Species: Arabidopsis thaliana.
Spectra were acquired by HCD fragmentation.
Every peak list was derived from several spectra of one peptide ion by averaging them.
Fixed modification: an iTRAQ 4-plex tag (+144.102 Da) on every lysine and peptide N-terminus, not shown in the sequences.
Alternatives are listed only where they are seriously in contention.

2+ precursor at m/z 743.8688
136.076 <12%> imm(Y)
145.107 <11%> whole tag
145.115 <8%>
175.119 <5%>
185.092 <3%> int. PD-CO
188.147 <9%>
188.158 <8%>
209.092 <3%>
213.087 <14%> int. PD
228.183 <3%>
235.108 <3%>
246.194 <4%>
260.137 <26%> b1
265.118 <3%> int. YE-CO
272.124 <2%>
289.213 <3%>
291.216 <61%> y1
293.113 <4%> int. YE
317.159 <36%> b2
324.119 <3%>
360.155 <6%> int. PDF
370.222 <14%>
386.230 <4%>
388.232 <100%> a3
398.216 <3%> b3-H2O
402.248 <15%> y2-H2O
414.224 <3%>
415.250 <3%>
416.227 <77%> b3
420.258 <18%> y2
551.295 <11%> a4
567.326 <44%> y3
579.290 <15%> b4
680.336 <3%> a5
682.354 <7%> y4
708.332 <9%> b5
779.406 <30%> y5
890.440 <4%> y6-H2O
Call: DGVYEPDFEK
P(correct): 0.99
Bond coverage: 9 of 9 | Order taken from the database: none